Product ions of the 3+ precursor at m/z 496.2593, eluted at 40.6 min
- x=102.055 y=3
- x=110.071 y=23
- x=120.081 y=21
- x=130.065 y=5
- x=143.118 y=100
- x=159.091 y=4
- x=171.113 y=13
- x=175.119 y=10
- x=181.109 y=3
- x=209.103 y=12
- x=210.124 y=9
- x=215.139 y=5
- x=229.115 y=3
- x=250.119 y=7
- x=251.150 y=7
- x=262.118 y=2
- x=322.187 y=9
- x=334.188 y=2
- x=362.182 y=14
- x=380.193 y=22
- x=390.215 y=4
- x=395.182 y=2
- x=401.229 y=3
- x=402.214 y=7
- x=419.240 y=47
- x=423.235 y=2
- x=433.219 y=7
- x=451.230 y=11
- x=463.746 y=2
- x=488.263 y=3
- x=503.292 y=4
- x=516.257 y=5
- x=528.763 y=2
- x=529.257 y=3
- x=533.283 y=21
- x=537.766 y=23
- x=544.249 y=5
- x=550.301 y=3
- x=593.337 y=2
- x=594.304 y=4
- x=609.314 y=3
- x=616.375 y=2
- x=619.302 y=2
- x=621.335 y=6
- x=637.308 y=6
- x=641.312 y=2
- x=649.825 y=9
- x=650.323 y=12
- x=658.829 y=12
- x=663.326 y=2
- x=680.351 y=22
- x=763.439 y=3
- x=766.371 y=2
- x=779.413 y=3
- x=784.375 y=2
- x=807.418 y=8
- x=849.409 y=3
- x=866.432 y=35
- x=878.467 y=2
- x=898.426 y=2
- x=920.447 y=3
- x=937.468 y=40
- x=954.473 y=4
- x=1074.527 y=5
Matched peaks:
a2+: 143.118
y3+: 419.240
y7+: 937.468
y6+: 866.432
imm. H: 110.071
y8++: 537.766
internal ELH: 380.193
y5+: 680.351
y4+: 533.283
imm. F: 120.081
internal ELH-H2O: 362.182
b2+: 171.113
internal HA: 209.103
y10++: 658.829
y10-NH3++: 650.323
internal ELHA: 451.230
y1+: 175.119
y3++: 210.124
y10-H2O++: 649.825
y2+: 322.187
b7+: 807.418
y3-NH3+: 402.214
internal LH: 251.150
b6+: 621.335
y4-NH3+: 516.257
y8+: 1074.527
y9++: 594.304
imm. W: 159.091
b5+: 550.301
y7-NH3+: 920.447
y8-NH3++: 529.257
y3-H2O+: 401.229
internal HA-CO: 181.109
imm. E: 102.055
y6-NH3+: 849.409
a6+: 593.337
internal FN: 262.118
y5-NH3+: 663.326
internal HAW: 395.182
First choice: GIELHAWFNPFR, 0.99
PTMs: none; Molecular formula: C72H99N19O16; Monoisotopic mass: 1485.7517 Da; Mass error: +2.9 ppm; Intensity explained: 86%; Cleavages seen: 10 of 11; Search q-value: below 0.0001; From protein: Fibronectin type-III domain-containing protein (Amuc_1593, B2ULM6); Residues: 127-138; Protein's organism: Akkermansia muciniphila; Observed mass: 1485.756 Da; Order taken from the database: G1-I2

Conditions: Taxonomy: Akkermansia muciniphila ATCC BAA-835. Conditions of this sample: strain: MucT (ATCC BAA-835); material: cells; medium: basal medium; treatment: vehicle control; time: 12 h. Peptides were generated by digestion with trypsin. The measurements used Orbitrap Exploris 480 as the mass spectrometer and HCD for fragmentation.